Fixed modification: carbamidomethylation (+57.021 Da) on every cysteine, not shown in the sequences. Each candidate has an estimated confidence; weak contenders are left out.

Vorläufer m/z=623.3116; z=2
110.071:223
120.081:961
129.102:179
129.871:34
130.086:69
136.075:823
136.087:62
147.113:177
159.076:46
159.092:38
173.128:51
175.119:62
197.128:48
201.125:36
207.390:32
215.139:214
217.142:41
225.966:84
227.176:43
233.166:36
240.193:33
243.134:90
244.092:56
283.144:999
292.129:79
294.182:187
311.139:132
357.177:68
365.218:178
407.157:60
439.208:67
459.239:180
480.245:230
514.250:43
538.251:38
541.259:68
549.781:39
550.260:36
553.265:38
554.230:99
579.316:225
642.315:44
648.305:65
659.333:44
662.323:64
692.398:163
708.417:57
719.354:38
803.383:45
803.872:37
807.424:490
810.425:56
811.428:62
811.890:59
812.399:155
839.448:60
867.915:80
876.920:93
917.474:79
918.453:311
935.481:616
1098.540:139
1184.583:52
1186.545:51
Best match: FYQDIVDAFK 0.99
Precursor error: +0.7 ppm | Observed mass: 1244.609 Da | Specificity: one end was not made by the enzyme | Order not shown by the fragments: none
What each peak is:
110.071:223 = ?
120.081:961 = imm(F)
129.102:179 = y1-H2O
129.871:34 = ?
130.086:69 = y1-NH3
136.075:823 = imm(Y)
136.087:62 = ?
147.113:177 = y1
159.076:46 = ?
159.092:38 = ?
173.128:51 = ?
175.119:62 = ?
197.128:48 = ?
201.125:36 = ?
207.390:32 = ?
215.139:214 = ?
217.142:41 = ?
225.966:84 = ?
227.176:43 = ?
233.166:36 = ?
240.193:33 = ?
243.134:90 = ?
244.092:56 = int QD
283.144:999 = a2
292.129:79 = int YQ
294.182:187 = y2
311.139:132 = b2
357.177:68 = int QDI
365.218:178 = y3
407.157:60 = int YQD
439.208:67 = ?
459.239:180 = y8-H2O 2+
480.245:230 = y4
514.250:43 = ?
538.251:38 = ?
541.259:68 = y9-NH3 2+
549.781:39 = y9 2+
550.260:36 = ?
553.265:38 = ?
554.230:99 = b4
579.316:225 = y5
642.315:44 = ?
648.305:65 = ?
659.333:44 = ?
662.323:64 = ?
692.398:163 = y6
708.417:57 = ?
719.354:38 = ?
803.383:45 = ?
803.872:37 = ?
807.424:490 = y7
810.425:56 = ?
811.428:62 = ?
811.890:59 = ?
812.399:155 = ?
839.448:60 = ?
867.915:80 = ?
876.920:93 = ?
917.474:79 = y8-H2O
918.453:311 = y8-NH3
935.481:616 = y8
1098.540:139 = y9
1184.583:52 = ?
1186.545:51 = ?

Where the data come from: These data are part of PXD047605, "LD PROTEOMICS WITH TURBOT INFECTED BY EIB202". Species of origin: Scophthalmus maximus. Recorded for this sample: material: liver lipid droplets; time: 48 hours post-injection; treatment: PBS injection (control). Digestion was done with trypsin. Which instrument and fragmentation? Q Exactive HF and HCD.